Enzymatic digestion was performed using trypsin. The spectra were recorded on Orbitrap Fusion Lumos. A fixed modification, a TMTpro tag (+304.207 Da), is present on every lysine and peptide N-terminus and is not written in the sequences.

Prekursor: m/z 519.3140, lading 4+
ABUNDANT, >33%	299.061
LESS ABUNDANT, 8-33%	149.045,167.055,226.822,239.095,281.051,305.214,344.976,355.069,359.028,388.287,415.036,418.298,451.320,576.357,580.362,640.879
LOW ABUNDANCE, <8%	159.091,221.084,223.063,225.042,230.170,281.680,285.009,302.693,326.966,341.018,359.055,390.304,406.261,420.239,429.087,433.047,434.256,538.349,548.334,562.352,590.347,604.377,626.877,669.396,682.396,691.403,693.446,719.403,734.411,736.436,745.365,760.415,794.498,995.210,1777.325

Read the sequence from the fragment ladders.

The precursor ion at m/z 519.3140 carries charge 4+, so its neutral mass is 2073.227 Da.

y ions, from the C-terminus, starting at water plus a proton (19.018):
y1 451.320: +432.302 = K(+304.21)
y2 580.362: +129.042 = E
y3 693.446: +113.084 = L/I
y4 794.498: +101.052 = T
What is left from the last y ion to MH+: 1279.74 = unidentified residues

Starting from a proton (1.007), the b series reads from the N-terminus:
b1 418.298: +417.291 = L/I with the terminal +304.21
b2 604.377: +186.079 = W
b3 719.403: +115.026 = D

Joining the ladders at b 719.403 and y 794.498: 561.34 = maybe E + K(+304.21); order not shown

These singly charged ions give only part of the sequence: LWD[561.34 Da]TLEK. L stands for leucine or isoleucine, which have the same mass.

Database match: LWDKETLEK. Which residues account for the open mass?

K[TMTpro]E accounts for the 561.34 gap (calc. 561.345).
Total: 2073.229 Da calculated, 2073.227 Da from the precursor.

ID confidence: 99%
Peaks accounted for: [(159.091, "imm. W"), (281.680, "y2-18^2"), (305.214, "tag ion"), (390.304, "a1"), (418.298, "b1"), (451.320, "y1"), (562.352, "y2-18"), (576.357, "b4^2"), (580.362, "y2"), (604.377, "b2"), (640.879, "b5^2"), (682.396, "b6-18^2"), (691.403, "b6^2"), (693.446, "y3"), (719.403, "b3"), (734.411, "internal WDK"), (794.498, "y4")]